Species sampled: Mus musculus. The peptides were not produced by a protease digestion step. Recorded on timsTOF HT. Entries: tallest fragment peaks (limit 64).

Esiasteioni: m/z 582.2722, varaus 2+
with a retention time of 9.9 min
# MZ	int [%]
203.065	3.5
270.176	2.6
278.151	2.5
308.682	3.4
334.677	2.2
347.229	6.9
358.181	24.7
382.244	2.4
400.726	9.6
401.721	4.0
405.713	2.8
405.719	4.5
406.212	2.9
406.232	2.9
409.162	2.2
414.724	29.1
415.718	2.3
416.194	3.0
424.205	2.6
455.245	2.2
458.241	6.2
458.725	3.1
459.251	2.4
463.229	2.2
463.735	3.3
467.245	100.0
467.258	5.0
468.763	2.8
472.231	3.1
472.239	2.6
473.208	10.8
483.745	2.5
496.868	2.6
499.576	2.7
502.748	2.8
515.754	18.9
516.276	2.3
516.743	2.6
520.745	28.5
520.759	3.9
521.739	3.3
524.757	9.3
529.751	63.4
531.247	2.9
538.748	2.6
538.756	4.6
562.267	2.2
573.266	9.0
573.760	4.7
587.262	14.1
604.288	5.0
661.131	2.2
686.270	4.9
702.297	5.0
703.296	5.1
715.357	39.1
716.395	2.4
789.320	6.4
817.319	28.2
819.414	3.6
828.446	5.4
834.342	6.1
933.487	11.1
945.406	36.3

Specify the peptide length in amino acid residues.
Peptide length = 10 residues.

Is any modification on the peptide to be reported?
No, none to report.

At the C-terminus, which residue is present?
Serine, symbol S.

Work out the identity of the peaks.
347.229 [y3 +KLS], 933.487 [y8], 467.245 [y8^2], 524.757 [y9^2 +D], 686.270 [b6], 817.319 [b7 +M], 409.162 [b7^2], 945.406 [b8 +K], 473.208 [b8^2], 529.751 [b9^2 +L], 819.414 [y7-NH3], 458.241 [y8-H2O^2], 458.725 [y8-NH3^2], 515.754 [y9-H2O^2], 520.745 [b9-H2O^2], 203.065 [a2], 789.320 [a7], 573.266 [prec-H2O^2], 573.760 [prec-NH3^2], 587.262 [PDRSM internal], 715.357 [PDRSMK internal]

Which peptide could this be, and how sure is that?
  DDPDRSMKLS | firm, 99%